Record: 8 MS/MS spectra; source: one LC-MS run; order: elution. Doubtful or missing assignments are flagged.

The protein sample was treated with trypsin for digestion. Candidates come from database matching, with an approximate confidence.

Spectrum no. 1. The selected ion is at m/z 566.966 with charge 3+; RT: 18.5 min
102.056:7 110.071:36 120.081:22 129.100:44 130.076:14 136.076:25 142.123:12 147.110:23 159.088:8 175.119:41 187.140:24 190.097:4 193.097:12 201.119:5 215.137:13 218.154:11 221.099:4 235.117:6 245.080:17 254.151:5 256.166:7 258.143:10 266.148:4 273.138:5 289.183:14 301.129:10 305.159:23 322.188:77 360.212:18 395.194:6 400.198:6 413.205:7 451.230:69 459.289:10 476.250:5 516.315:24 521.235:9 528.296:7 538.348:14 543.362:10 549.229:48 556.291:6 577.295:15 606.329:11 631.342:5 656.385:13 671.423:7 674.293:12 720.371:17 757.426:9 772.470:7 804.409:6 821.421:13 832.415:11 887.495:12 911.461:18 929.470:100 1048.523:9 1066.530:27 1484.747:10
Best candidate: ITGVVYHPSNN(+0.98)ELVR
Probability: 0.98
Formula: C75H119N21O24 | Calculated mass: 1697.8737 Da | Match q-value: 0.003 | Order not fixed by the main ion series: I1-T2, G3-Y6, S9-N10, E12-V14
Annotation: {"102.06": "Imm-E", "110.07": "Imm-H", "136.08": "Imm-Y", "175.12": "y1+", "215.14": "b2+", "254.15": "b3-H2O+", "256.17": "int. GVV", "258.14": "int. TGV", "400.20": "int. VYH", "516.32": "y4+", "631.34": "y5+", "832.42": "y7+", "911.46": "y8-H2O+", "929.47": "y8+", "1048.52": "y9-H2O+", "1066.53": "y9+", "1484.75": "y13+"}

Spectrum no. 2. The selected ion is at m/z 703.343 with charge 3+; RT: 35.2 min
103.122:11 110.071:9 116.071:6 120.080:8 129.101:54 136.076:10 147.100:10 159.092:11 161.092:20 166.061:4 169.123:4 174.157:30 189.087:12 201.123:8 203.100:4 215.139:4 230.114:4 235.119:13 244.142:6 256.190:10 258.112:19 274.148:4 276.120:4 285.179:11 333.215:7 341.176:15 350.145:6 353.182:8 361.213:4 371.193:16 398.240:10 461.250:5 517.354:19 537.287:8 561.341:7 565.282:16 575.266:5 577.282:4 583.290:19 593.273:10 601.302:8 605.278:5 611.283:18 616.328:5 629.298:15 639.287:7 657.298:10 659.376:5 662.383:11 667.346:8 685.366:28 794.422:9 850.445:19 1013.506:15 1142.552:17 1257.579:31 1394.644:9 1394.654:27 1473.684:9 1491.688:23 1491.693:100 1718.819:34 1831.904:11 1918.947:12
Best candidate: TSSLGGIPHDEYGMTSLSVR via the M+1 peak
Probability: 0.99
Formula: C89H143N25O32S | Calculated mass: 2106.0052 Da | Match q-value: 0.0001 | Order not fixed by the main ion series: T1-S2, G5-I7, G13-M14, S16-R20
Annotation: {"110.07": "Imm-H", "136.08": "Imm-Y", "161.09": "a2+", "189.09": "b2+", "258.11": "b3-H2O+", "276.12": "b3+", "350.15": "int. PHD", "371.19": "b4-H2O+", "561.34": "y5+", "616.33": "b7+", "629.30": "b12++", "662.38": "y6+", "850.45": "b9+", "1013.51": "y9+", "1142.55": "y10+", "1257.58": "b12+", "1394.64": "y12+", "1473.68": "y13-H2O+", "1491.69": "y13+", "1718.82": "y16+", "1831.90": "y17+", "1918.95": "y18+"}

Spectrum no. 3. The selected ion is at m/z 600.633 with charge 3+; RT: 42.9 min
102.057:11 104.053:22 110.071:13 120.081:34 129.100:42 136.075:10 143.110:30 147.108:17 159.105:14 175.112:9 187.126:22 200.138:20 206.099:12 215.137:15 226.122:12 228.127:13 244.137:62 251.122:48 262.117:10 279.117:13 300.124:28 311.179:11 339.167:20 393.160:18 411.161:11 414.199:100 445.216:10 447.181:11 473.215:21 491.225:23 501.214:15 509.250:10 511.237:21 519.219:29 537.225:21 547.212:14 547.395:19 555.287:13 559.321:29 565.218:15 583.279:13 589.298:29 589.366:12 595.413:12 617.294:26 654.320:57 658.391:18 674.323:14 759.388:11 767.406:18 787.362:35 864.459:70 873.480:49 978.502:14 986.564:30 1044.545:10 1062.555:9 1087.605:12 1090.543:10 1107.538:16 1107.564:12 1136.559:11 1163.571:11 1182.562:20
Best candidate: MFNISVENPLGSEHPK via the M+1 peak
Probability: 0.90
Formula: C79H123N21O25S | Calculated mass: 1797.8720 Da | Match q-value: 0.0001 | Order not fixed by the main ion series: M1-F2, I4-V6, G11-K16
Annotation: {"102.06": "Imm-E", "104.05": "Imm-M", "110.07": "Imm-H", "120.08": "Imm-F", "251.12": "a2+", "279.12": "b2+", "393.16": "b3+", "411.16": "int. GSEH", "654.32": "y6+", "767.41": "y7+", "864.46": "y8+", "978.50": "y9+", "1107.54": "y10+"}

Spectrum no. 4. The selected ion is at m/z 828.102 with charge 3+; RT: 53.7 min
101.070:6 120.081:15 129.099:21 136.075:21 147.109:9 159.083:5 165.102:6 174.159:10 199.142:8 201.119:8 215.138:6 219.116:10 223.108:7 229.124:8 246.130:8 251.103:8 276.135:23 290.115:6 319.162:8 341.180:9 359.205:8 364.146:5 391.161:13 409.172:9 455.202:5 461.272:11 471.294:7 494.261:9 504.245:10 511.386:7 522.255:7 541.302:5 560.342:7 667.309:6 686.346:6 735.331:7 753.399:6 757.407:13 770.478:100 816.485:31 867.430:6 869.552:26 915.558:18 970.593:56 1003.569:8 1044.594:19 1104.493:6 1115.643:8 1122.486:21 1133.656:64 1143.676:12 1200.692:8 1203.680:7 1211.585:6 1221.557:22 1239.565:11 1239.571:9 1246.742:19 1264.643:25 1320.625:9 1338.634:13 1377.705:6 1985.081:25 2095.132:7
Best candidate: EPM(+15.99)VLGHESSGVVVEVGEAVTLVK via the M+1 peak
Probability: 0.70
Also possible: EP(+15.99)MVLGHESSGVVVEVGEAVTLVK via the M+1 peak (0.20)
These differ only in where the modification sits.
Annotation (top candidate): {"816.49": "y8+", "915.56": "y9+", "1044.59": "y10+", "1122.49": "b11-H2O+", "1143.68": "y11+", "1221.56": "b12-H2O+", "1239.57": "b12+", "1320.63": "b13-H2O+", "1338.63": "b13+"}

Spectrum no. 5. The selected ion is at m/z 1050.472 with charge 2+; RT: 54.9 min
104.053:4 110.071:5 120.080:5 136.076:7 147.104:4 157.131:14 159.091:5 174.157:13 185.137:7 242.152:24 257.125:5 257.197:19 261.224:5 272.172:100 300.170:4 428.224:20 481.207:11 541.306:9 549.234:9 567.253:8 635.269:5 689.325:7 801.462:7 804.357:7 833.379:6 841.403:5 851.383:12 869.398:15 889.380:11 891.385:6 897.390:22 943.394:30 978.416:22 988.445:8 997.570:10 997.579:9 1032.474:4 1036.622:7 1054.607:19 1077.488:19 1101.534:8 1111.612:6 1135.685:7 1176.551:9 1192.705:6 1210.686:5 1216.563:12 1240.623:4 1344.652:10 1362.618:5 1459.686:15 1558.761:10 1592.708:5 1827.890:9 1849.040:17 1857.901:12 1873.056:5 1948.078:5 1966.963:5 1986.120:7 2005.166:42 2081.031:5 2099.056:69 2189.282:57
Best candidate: GVMGYTEDAVVSSDFLGDTH
Probability: 0.90
Formula: C90H134N22O34S | Calculated mass: 2098.9154 Da | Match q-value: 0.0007 | Order not fixed by the main ion series: G1-Y5, T6-E7, D8-A9, F15-D18, T19-H20
Annotation: {"104.05": "Imm-M", "110.07": "Imm-H", "120.08": "Imm-F", "136.08": "Imm-Y", "257.13": "y2+", "689.33": "y6+", "804.36": "y7+", "891.39": "y8+", "978.42": "y9+", "1077.49": "y10+", "1176.55": "y11+", "1362.62": "y13+", "1592.71": "y15+"}

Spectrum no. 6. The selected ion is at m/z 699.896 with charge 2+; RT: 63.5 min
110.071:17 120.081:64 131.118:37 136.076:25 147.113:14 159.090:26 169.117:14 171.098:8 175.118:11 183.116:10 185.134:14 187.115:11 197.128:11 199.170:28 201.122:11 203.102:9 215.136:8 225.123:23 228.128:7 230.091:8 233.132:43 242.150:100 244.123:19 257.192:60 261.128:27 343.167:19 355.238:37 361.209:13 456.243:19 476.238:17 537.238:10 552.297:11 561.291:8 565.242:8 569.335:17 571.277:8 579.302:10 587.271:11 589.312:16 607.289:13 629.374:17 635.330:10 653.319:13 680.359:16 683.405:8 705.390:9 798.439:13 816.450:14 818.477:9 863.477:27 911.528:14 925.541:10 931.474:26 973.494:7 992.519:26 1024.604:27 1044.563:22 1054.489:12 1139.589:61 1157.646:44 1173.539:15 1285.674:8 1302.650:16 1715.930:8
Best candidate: IQLIDNLLDKVD
Probability: 0.99
Formula: C62H107N15O21 | Calculated mass: 1397.7766 Da | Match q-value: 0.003 | Order not fixed by the main ion series: I1-Q2, N6-L8, K10-D12
Annotation: {"225.12": "b2-NH3+", "242.15": "b2+", "355.24": "b3+", "361.21": "y3+", "476.24": "y4+", "680.36": "b6-NH3+", "798.44": "y7-H2O+", "816.45": "y7+", "931.47": "y8+", "1044.56": "y9+", "1157.65": "y10+"}

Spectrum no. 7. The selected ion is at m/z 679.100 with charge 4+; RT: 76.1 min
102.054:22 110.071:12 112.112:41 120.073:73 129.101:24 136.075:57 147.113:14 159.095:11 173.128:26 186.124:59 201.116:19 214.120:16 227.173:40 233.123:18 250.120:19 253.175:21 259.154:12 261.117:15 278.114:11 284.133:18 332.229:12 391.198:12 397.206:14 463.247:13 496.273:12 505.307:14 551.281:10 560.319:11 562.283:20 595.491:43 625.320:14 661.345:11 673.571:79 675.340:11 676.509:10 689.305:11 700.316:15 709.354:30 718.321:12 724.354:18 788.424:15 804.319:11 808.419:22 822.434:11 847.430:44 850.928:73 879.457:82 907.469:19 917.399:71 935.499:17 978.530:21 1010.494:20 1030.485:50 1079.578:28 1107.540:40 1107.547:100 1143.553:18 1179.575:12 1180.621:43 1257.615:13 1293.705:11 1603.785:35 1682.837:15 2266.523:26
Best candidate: LSFTHDTDILNYLTTVGLFDDGKK
Probability: 0.99
Formula: C123H189N29O40 | Calculated mass: 2712.3647 Da | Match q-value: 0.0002 | Order not fixed by the main ion series: L1-D8, L10-N11, G22-K23
Annotation: {"110.07": "Imm-H", "129.10": "y1-H2O+", "136.08": "Imm-Y", "147.11": "y1+", "173.13": "a2+", "332.23": "y3+", "391.20": "int. LNY", "562.28": "y5+", "709.35": "y6+", "822.43": "y7+", "879.46": "y8+", "917.40": "b8+", "978.53": "y9+", "1030.49": "b9+", "1079.58": "y10+", "1180.62": "y11+", "1257.62": "b11+", "1293.71": "y12+"}

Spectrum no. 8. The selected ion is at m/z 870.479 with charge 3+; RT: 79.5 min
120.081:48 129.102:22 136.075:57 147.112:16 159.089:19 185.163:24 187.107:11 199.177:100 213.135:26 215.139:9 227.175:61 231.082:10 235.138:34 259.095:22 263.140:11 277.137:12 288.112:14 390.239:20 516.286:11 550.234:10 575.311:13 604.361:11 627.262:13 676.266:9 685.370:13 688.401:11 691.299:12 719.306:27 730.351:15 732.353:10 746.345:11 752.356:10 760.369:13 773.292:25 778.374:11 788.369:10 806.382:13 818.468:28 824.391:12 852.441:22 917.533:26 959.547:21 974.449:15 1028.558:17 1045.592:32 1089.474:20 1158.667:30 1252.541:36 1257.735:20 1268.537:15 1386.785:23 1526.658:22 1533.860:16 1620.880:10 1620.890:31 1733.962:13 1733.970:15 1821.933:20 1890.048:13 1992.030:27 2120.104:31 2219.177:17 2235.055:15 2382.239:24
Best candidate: IIYVDDGVLSFEVLQVVDDKTLK via the M+1 peak
Probability: 0.99
Formula: C120H194N26O38 | Calculated mass: 2607.4047 Da | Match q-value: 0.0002 | Order not fixed by the main ion series: V4-V8, K20-L22
Annotation: {"120.08": "Imm-F", "129.10": "y1-H2O+", "136.08": "Imm-Y", "147.11": "y1+", "199.18": "a2+", "215.14": "int. TL", "227.18": "b2+", "263.14": "int. YV", "390.24": "b3+", "604.36": "y5+", "685.37": "y12-NH3++", "818.47": "y7+", "917.53": "y8+", "1028.56": "y9-NH3+", "1045.59": "y9+", "1158.67": "y10+", "1257.74": "y11+", "1386.79": "y12+", "1533.86": "y13+", "1620.88": "y14+", "1733.97": "y15+", "1890.05": "b17+", "2120.10": "b19+", "2219.18": "y20+", "2382.24": "y21+"}